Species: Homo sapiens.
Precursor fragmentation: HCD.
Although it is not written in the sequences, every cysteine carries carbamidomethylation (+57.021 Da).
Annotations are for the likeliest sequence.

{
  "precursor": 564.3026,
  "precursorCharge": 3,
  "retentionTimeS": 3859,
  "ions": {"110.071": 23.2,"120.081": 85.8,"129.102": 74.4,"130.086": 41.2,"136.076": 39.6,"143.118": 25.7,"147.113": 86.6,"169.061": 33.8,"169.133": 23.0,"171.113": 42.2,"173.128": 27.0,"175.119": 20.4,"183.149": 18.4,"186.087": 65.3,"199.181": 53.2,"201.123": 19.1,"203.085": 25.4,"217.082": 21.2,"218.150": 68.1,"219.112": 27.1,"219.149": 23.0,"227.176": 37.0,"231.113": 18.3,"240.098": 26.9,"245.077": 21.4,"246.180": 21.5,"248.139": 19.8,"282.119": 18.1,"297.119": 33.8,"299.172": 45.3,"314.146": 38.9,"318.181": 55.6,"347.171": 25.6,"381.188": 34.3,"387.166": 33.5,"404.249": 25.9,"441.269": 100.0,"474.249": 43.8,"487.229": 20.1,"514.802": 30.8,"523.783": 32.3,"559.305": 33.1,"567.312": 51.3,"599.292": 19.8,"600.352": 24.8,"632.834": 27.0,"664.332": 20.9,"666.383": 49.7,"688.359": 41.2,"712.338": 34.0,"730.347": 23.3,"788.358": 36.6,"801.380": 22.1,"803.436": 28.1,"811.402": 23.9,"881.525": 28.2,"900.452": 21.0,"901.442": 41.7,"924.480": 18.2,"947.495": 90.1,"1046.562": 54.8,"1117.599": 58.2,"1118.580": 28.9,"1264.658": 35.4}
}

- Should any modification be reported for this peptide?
  The answer is no.

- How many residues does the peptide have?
  Residue count: 16.

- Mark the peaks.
  147.113 [y1 +K]; 218.150 [y2 +A]; 404.249 [y4 +SV]; 567.312 [y5 +Y]; 666.383 [y6 +V]; 803.436 [y7 +H]; 947.495 [y9 +GS]; 474.249 [y9 2+]; 1046.562 [y10 +V]; 523.783 [y10 2+]; 1117.599 [y11 +A]; 559.305 [y11 2+]; 1264.658 [y12 +F]; 632.834 [y12 2+]; 171.113 [b2 +IG]; 299.172 [b3 +Q]; 129.102 [y1-H2O]; 130.086 [y1-NH3]; 201.123 [y2-NH3]; 688.359 [y13-NH3 2+]; 143.118 [a2]; 186.087 [internal-GQ]; 219.112 [internal-FA]; 282.119 [internal-GSH]; 314.146 [internal-GQQ]; 318.181 [internal-FAV]; 347.171 [internal-QFA]; 381.188 [internal-VGSH]; 487.229 [internal-SHVY]; 110.071 [immonium H]; 120.081 [immonium F]; 136.076 [immonium Y]

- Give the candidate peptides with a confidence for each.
  IGQQFAVGSHVYSVAK [almost certain]

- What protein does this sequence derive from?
  Phosphoglucomutase-like protein 5 (PGM5, Q15124), residues 460 to 475.